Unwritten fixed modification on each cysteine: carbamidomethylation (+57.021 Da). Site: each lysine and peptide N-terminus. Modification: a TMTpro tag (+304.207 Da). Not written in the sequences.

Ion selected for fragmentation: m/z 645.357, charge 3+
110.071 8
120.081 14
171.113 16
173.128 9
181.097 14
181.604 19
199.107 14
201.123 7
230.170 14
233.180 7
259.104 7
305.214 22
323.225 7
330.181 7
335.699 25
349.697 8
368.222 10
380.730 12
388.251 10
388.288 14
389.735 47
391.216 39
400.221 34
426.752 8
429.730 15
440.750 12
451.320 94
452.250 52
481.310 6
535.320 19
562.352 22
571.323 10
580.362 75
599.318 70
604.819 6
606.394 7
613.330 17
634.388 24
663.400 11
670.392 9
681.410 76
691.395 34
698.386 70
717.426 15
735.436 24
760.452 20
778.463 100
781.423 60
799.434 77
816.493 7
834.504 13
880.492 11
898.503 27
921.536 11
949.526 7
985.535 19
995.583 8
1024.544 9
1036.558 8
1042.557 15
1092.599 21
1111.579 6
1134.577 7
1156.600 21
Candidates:
1) M(+15.99)FVTVSGNPTEK, 0.99
Modified residues: oxidation on M1; Calculated monoisotopic mass: 1933.0476 Da; Share of listed intensity explained: 76%; Bonds covered: 11 of 11; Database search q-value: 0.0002; From protein: LRP chaperone MESD (Mesd, Q9ERE7); Organism: Mus musculus; Precursor neutral mass: 1933.049 Da; Specificity: one end was not made by the enzyme; Order taken from the database: none
Interpreted peaks: y_4 (778.46), y_1 (451.32), b_4 (799.43), y_3 (681.41), y_2 (580.36), b_3 (698.39), b_2 (599.32), b_4-18 (781.42), b_1 (452.25), y_4^2 (389.74), b_5 (898.50), b_4-64 (735.44), b_3-64 (634.39), y_2-18 (562.35), cleaved tag (305.21), b_8 (1156.60), b_8-64 (1092.60), y_4-18 (760.45), b_2-64 (535.32), b_6 (985.54), int. PT-28 (171.11), b_7 (1042.56), int. PT-18 (181.10), imm(F) (120.08), int. PT (199.11), b_5-64 (834.50), y_4-18^2 (380.73), y_3-18 (663.40), b_6-64 (921.54), b_5-18 (880.49), a_2 (571.32), a_3 (670.39), int. VT-28 (173.13), b_7-18 (1024.54), y_7 (1036.56), y_6 (949.53), int. VT (201.12), int. SGN (259.10)

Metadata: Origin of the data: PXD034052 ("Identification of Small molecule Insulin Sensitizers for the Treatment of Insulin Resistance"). The sample derives from Mus musculus. Reduction, alkylation, SP3 cleanup, trypsin/Lys-C digestion, TMTpro-16plex labelling, pooling, basic pH reverse-phase fractionation (24 fractions, 12 analysed), stage-tip desalting, LC-MS/MS on Orbitrap Eclipse. Sample conditions: multiplex: pooled TMTpro-16plex channels of mixed experimental conditions. Digestion was done with trypsin. The measurements used Orbitrap Eclipse as the mass spectrometer and HCD for fragmentation.